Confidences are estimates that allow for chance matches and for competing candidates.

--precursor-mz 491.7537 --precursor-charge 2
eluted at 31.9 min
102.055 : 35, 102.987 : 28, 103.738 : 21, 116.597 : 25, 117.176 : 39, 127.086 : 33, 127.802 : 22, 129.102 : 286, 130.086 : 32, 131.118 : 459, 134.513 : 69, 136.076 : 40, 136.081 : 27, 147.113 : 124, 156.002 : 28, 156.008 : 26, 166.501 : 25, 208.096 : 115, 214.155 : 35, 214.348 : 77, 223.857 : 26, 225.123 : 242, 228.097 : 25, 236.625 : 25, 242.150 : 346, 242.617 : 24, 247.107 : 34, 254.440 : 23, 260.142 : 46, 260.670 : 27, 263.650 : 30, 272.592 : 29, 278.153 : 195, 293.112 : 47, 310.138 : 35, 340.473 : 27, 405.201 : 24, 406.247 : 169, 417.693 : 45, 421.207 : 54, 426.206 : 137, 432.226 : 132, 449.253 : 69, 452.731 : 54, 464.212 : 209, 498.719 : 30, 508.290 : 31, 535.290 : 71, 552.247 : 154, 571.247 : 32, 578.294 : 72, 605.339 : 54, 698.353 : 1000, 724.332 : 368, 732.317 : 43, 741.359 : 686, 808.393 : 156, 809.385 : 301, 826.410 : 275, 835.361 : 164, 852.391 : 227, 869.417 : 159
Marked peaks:
ion	m/z
y1	147.113
y2	278.153
y3	449.253
y4	578.294
y5	741.359
y6	869.417
b2	242.150
y1-H2O	129.102
y1-NH3	130.086
y2-H2O	260.142
y3-NH3	432.226
y5-NH3	724.332
y6-NH3	852.391
y6-H2O²⁺	426.206
b2-NH3	225.123
a2	214.155
int. YEK(+43.01)	464.212
Imm-E	102.055
Imm-Y	136.076
Proposed peptide: IQYEK(+43.01)MK
Estimated confidence: highly likely
Next best: none
Modified residues: carbamylation on K5
Chemical formula: C43H71N11O13S
Calculated mass: 981.4954 Da
Precursor mass error: -2.5 ppm
Bond coverage: 6 of 6
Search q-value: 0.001
Protein's organism: Mus musculus
Measured neutral mass: 981.493 Da

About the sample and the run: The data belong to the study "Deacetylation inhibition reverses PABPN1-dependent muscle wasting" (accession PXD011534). organism=Mus musculus. Muscle protein reduced (DTT), alkylated (IAA), trypsin-digested; acetyl-lysine peptides enriched with PTMScan immunoaffinity beads, C18 cleanup; one-hour gradient on Q Exactive HF, technical duplicates. Digested with trypsin.